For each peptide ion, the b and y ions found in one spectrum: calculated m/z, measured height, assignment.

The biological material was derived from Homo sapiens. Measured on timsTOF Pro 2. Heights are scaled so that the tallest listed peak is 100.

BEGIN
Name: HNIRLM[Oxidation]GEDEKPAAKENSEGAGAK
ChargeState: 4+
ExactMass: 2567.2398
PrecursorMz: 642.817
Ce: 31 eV
#MZ,int,assignment
484.243,96,b8++
532.273,99,y6+
541.756,70,b9++
615.310,86,y13++
619.305,8,y7+
670.325,100,b11++
733.348,42,y8+
862.390,47,y9+
990.485,45,y10+
1061.522,66,y11+
1132.559,65,y12+
1229.612,86,y13+
END

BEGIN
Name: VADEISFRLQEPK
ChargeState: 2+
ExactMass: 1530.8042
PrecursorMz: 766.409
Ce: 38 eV
#MZ,int,assignment
244.166,100,y2+
415.182,93,b4+
917.520,48,y7+
918.468,50,b8+
1004.552,66,y8+
1031.552,27,b9+
1117.636,25,y9+
1159.611,45,b10+
1288.653,38,b11+
END

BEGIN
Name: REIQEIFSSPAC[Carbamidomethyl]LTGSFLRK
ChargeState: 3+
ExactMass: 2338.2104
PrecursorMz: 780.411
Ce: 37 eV
#MZ,int,assignment
458.748,67,b7++
461.279,69,y8++
502.264,93,b8++
541.295,57,y9++
563.366,60,y4+
625.340,100,y11++
650.398,42,y5+
656.336,99,b5+
668.856,65,y12++
707.420,64,y6+
709.840,70,b12++
712.372,64,y13++
766.382,72,b13++
769.420,58,b6+
785.906,49,y14++
808.468,29,y7+
842.448,53,y15++
916.489,7,b7+
921.552,34,y8+
1003.521,34,b8+
1081.582,63,y9+
1090.553,51,b9+
1092.062,69,y19++
1249.672,45,y11+
1258.643,7,b11+
END

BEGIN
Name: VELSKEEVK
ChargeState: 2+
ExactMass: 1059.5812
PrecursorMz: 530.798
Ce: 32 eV
#MZ,int,assignment
229.118,43,b2+
342.202,30,b3+
429.234,39,b4+
504.266,35,y4+
632.361,100,y5+
686.372,42,b6+
719.393,52,y6+
815.415,17,b7+
832.477,29,y7+
914.483,3,b8+
961.520,19,y8+
END

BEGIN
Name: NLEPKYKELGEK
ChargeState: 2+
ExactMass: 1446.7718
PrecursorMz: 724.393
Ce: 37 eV
#MZ,int,assignment
228.134,100,b2+
333.177,38,y3+
357.177,69,b3+
446.261,46,y4+
454.230,81,b4+
575.304,81,y5+
703.398,29,y6+
745.388,65,b6+
866.462,93,y7+
873.483,27,b7+
994.557,29,y8+
1002.525,35,b8+
1091.609,66,y9+
1115.609,88,b9+
1220.652,74,y10+
1301.674,45,b11+
END

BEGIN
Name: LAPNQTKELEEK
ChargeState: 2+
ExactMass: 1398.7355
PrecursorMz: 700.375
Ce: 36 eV
#MZ,int,assignment
276.155,100,y2+
518.282,72,y4+
647.325,43,y5+
876.467,53,y7+
882.468,51,b8+
995.552,49,b9+
1004.526,54,y8+
1118.569,12,y9+
1124.595,43,b10+
1215.622,22,y10+
1253.637,37,b11+
1286.659,26,y11+
END